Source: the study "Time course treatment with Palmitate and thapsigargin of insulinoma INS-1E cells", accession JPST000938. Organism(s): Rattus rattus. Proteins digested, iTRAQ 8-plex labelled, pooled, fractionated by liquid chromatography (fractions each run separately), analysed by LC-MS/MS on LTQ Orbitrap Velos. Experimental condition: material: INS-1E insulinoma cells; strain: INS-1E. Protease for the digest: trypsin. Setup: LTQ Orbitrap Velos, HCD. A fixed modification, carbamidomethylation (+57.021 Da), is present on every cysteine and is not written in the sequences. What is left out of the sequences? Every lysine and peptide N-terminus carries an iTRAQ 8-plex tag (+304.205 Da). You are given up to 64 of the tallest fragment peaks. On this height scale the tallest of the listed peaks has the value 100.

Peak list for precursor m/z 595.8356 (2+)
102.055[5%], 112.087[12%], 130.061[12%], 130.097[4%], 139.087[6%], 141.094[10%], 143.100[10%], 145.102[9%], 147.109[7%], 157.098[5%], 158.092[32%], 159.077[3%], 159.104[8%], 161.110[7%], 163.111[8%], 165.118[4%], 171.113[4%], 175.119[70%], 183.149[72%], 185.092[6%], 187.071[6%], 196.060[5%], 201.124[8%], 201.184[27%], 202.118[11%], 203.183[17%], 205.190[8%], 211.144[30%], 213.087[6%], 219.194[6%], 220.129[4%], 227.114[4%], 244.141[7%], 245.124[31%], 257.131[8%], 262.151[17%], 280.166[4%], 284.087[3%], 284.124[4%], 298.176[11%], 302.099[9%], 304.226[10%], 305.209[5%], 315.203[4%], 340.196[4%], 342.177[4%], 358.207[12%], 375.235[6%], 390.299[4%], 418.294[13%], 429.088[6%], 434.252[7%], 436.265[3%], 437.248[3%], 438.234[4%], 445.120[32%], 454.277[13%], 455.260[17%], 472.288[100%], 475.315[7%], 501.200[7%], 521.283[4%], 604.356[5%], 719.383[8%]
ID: LGEDPLSR - 99%
Mods: only the fixed ones | Theoretical neutral mass: 1189.6610 Da | Mass error: -3.6 ppm | Intensity explained: 65% | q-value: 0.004 | Protein match: Eukaryotic translation initiation factor 3 subunit A (Eif3a, Q1JU68) | Neutral mass: 1189.657 Da
Annotation:
- immonium E, 102.055
- immonium R-NH3, 112.087
- y1-NH3, 158.092
- int(GE-CO), 159.077
- y1, 175.119
- int(PL-CO), 183.149
- int(DP-CO), 185.092
- int(GE), 187.071
- int(LS), 201.124
- int(PL), 211.144
- int(DP), 213.087
- y2-H2O, 244.141
- y2-NH3, 245.124
- y2, 262.151
- int(PLS-H2O), 280.166
- int(GED-H2O), 284.087
- int(PLS), 298.176
- int(GED), 302.099
- cleaved tag, 305.209
- y3-NH3, 358.207
- y3, 375.235
- a1, 390.299
- b1, 418.294
- y4-H2O, 454.277
- y4-NH3, 455.260
- y4, 472.288
- b2, 475.315
- b3, 604.356
- b4, 719.383